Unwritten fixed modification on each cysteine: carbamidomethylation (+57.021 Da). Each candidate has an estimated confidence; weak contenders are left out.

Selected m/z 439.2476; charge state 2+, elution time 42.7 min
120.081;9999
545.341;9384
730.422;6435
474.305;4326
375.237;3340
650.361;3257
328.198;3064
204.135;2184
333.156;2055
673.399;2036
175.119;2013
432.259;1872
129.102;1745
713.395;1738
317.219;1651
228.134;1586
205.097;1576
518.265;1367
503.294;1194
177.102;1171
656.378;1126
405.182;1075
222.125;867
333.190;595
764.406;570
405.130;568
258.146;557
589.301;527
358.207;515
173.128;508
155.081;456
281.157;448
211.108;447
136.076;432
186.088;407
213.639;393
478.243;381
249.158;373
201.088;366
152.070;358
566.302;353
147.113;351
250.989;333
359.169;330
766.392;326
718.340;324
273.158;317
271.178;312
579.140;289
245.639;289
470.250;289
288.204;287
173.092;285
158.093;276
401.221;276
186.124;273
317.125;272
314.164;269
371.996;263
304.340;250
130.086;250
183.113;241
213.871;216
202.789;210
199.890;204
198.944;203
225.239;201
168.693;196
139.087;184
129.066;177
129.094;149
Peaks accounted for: {"175.119": "y1 +R", "288.204": "y2 +L", "375.237": "y3 +S", "474.305": "y4 +V", "545.341": "y5 +A", "673.399": "y6 +Q", "730.422": "y7 +G", "205.097": "b2 +FG", "333.156": "b3 +Q", "158.093": "y1-NH3", "271.178": "y2-NH3", "358.207": "y3-NH3", "656.378": "y6-NH3", "328.198": "y6-H2O 2+", "713.395": "y7-NH3", "177.102": "a2", "186.088": "int(GQ)", "258.146": "int(AVS)", "120.081": "immonium F"}
Interpretation: FGQAVSLR
Estimated confidence: 0.99
Other possibilities: none found
Formula: C39H64N12O11; Error: -1.3 ppm; Protein match: Zinc finger protein 576 (ZNF576, Q9H609); Protein positions: 121-128; Species: Homo sapiens; Residues the ladder does not order: none

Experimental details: The sample material stems from Homo sapiens. The data were collected using HCD fragmentation.